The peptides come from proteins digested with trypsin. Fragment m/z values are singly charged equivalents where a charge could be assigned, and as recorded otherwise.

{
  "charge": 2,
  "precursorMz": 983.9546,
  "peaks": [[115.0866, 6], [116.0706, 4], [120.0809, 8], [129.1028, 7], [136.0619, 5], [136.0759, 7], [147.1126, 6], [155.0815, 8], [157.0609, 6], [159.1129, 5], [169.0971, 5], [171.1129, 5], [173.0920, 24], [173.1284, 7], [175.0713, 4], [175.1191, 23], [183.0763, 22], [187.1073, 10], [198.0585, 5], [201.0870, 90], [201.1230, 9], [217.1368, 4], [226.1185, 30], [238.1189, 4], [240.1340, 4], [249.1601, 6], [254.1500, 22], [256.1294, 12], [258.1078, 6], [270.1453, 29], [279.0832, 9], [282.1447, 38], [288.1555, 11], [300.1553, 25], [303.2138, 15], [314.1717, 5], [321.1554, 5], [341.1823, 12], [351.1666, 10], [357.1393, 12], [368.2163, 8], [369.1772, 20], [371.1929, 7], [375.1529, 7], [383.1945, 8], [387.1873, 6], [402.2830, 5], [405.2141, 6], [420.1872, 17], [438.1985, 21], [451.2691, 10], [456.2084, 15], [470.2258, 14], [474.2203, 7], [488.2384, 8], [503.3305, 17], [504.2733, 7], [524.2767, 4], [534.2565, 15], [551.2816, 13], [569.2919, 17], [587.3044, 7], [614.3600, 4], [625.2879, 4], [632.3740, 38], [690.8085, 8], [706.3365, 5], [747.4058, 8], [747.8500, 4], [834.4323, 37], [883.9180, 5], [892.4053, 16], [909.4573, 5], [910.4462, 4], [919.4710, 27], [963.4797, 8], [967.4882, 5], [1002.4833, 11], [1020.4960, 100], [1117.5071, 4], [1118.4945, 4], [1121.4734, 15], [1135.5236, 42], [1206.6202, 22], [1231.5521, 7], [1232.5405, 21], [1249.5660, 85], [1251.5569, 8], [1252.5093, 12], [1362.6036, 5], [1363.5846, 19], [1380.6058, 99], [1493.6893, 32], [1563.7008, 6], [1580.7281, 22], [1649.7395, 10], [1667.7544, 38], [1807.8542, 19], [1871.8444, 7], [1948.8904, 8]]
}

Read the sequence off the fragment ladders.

Since the precursor at m/z 983.9546 has charge 2+, its neutral mass is 1965.895 Da.

From a start of water plus a proton (19.018), the y ions read from the C-terminal end:
y1 147.1126: +128.0948 = K
y2 303.2138: +156.1012 = R
y3 402.2830: +99.0692 = V
y4 503.3305: +101.0475 = T
y5 632.3740: +129.0435 = E
y6 747.4058: +115.0318 = D
y7 834.4323: +87.0265 = S
y8 963.4797: +129.0474 = E
y9 1020.4960: +57.0163 = G
y10 1135.5236: +115.0276 = D
y11 1249.5660: +114.0424 = N
y12 1380.6058: +131.0398 = M
y13 1493.6893: +113.0835 = L/I
y14 1580.7281: +87.0388 = S
y15 1667.7544: +87.0263 = S
Subtract the last y ion from the whole peptide (MH+): 299.15 = a mass that would fit L/I + W

The b series is read from the N-terminus and starts from a proton (1.007):
b2 201.0870: +200.0797 = a mass that would fit A + E
b3 300.1553: +99.0683 = V
b4 387.1873: +87.0320 = S
b5 474.2203: +87.0330 = S
b6 587.3044: +113.0841 = L/I

Reading, N- to C-terminus: [gap 200.0797]VSSLMNDGESDETVRK (unresolved stretches are given as masses). Read L as L or I.

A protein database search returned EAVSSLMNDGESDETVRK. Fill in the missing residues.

EA accounts for the 200.0797 gap (calc. 200.080).
Peptide mass: 1965.895 Da (calculated).

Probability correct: 0.99
Peak labels:
129.10  y1-H2O
147.11  y1
157.06  int. SS-H2O
159.11  int. VS-CO
169.10  int. VS-H2O
171.11  int. AV
173.09  a2
173.13  int. SL-CO
175.07  int. SS
183.08  b2-H2O
187.11  int. VS
201.09  b2
201.12  int. SL
270.15  int. SSL-H2O
282.14  b3-H2O
288.16  int. SSL
300.16  b3
303.21  y2
369.18  b4-H2O
387.19  b4
402.28  y3
456.21  b5-H2O
474.22  b5
503.33  y4
569.29  b6-H2O
587.30  b6
614.36  y5-H2O
625.29  y11^2+
632.37  y5
690.81  y12^2+
747.41  y6
834.43  y7
883.92  y16^2+
963.48  y8
1002.48  y9-H2O
1020.50  y9
1117.51  y10-H2O
1118.49  y10-NH3
1135.52  y10
1231.55  y11-H2O
1232.54  y11-NH3
1249.57  y11
1362.60  y12-H2O
1363.58  y12-NH3
1380.61  y12
1493.69  y13
1563.70  y14-NH3
1580.73  y14
1649.74  y15-H2O
1667.75  y15